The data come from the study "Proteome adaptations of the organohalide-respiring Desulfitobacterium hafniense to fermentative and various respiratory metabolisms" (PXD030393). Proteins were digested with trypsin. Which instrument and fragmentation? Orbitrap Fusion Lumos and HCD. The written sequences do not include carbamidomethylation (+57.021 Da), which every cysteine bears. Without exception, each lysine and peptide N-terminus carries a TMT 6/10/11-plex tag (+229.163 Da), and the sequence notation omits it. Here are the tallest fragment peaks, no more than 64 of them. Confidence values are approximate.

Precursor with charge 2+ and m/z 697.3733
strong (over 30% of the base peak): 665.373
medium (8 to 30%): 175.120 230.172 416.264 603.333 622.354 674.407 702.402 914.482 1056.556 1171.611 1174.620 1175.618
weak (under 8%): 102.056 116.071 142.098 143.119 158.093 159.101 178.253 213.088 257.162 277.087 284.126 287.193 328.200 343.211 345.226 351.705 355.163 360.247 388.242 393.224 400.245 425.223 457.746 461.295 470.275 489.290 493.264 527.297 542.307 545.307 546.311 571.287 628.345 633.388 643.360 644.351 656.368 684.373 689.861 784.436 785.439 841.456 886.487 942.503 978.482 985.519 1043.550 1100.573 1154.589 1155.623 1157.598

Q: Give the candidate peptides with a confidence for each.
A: GTTGGVM[Oxidation]EAAVR (confidence 0.99)

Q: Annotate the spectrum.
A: y_1 (175.12), y_3 (345.23), y_4 (416.26), y_5 (545.31), b_1 (287.19), b_2 (388.24), b_3 (489.29), b_4 (546.31), b_5 (603.33), b_6 (702.40), b_8 (978.48), y_1-NH3 (158.09), y_2-NH3 (257.16), y_3-NH3 (328.20), y_5-H2O (527.30), y_6-CH4SO (628.35), y_8-CH4SO (784.44), y_9-CH4SO (841.46), y_10-CH4SO (942.50), y_11-CH4SO (1043.55), b_7-CH4SO (785.44), b_8-CH4SO (914.48), b_9-CH4SO (985.52), b_10-CH4SO (1056.56), b_11-CH4SO (1155.62), a_2 (360.25), a_3 (461.30), a_6 (674.41), p-CH4SO^2+ (665.37), imm E (102.06), tag ion (230.17)

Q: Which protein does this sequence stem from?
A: Hydrogenase, Fe-only (Dhaf_4621, B8FXM1), residues 353 to 364.

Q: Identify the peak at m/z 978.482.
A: m/z 978.482 is due to b_8, that is, the first 8 residues (GTTGGVME), charge 1+.